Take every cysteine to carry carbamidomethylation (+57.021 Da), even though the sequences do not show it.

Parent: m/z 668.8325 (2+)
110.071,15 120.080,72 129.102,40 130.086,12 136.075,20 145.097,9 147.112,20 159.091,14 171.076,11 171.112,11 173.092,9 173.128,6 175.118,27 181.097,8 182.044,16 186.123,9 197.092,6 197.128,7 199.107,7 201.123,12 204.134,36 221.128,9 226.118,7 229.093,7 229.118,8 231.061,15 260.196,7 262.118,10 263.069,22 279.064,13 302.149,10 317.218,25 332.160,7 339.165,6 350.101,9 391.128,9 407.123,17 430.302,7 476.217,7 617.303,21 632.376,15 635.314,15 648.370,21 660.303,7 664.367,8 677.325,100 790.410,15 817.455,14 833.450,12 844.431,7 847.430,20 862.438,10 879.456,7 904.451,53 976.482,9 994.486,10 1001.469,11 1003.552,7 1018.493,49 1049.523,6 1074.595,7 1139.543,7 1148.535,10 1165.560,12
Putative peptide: DM(ox)AGIGQP(ox)AFLGK
How sure: low, 45%
Lower-ranked matches: none
Assigned peaks:
ion	m/z
F immonium	120.080
y1-H2O	129.102
y1-NH3	130.086
y1	147.112
y2-H2O	186.123
y2	204.134
b2	263.069
y3	317.218
internal-P(ox)AF	332.160
b4	391.128
y6	648.370
y8	833.450
y10	1003.552
y11	1074.595

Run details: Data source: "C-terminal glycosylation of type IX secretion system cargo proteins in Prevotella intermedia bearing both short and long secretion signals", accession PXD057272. Material from Prevotella intermedia ATCC 25611 = DSM 20706 was analysed. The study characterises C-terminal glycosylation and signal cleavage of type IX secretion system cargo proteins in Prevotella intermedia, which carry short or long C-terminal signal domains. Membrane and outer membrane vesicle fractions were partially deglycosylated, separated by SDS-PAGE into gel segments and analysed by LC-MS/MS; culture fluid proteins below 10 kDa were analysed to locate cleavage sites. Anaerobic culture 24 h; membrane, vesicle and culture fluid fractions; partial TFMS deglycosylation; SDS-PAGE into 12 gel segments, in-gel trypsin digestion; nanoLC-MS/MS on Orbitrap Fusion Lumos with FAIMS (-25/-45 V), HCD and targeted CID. Sample details: strain: ATCC 25611; medium: brain-heart infusion and tryptic soy broth with hemin, vitamin K and cysteine; time: 24 h growth. For digestion, trypsin was used. These spectra were measured on Orbitrap Fusion Lumos.